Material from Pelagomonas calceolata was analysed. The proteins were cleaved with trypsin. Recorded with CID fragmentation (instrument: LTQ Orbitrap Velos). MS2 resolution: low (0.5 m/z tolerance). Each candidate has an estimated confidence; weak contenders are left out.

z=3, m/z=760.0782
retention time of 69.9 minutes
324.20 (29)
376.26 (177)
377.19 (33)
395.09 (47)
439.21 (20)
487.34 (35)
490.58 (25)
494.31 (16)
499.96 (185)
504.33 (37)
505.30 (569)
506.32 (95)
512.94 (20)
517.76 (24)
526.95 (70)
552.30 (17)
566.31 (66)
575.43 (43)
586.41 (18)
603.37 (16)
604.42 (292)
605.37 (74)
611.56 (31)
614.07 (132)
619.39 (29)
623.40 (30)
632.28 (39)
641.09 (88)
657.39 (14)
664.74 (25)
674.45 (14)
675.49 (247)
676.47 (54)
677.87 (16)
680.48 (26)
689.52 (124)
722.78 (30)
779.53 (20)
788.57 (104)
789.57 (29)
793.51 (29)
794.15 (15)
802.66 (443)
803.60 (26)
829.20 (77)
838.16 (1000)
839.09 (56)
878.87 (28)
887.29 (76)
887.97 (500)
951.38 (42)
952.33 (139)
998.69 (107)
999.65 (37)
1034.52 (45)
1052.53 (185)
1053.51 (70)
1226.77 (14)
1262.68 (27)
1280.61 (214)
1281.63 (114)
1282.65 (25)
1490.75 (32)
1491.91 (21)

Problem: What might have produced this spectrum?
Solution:
1. [TMT6plex]-FLEC[Carbamidomethyl]GDTPMPILAVEK[TMT6plex] - 99%

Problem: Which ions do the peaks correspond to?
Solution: y1 376.26, y2 505.30, y3 604.42, y4 675.49, y5 788.57, y7 998.69, y7^2 499.96, y9 1226.77, y9^2 614.07, b3 619.39, b4 779.53, b7 1052.53, b8^2 575.43, b9 1280.61, b9^2 641.09, b10^2 689.52, b11 1490.75, b12^2 802.66, b13^2 838.16, b15^2 952.33, y2-H2O 487.34, b7-H2O 1034.52, b8-H2O^2 566.31, b9-H2O 1262.68, b10-H2O^2 680.48, b12-H2O^2 793.51, y2+i 506.32, y3+i 605.37, y4+i 676.47, y5+i 789.57, y7+i 999.65, b7+i 1053.51, b9+i 1281.63, b11+i 1491.91

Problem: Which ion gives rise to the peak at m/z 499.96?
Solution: The peak at m/z 499.96 belongs to y7^2, i.e. the last 7 residues (PILAVEK), charge 2+.

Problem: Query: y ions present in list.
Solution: y1, y2, y3, y4, y5, y7 and y9.

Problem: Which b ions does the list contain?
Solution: b3, b4, b7, b8, b9, b10, b11, b12, b13 and b15.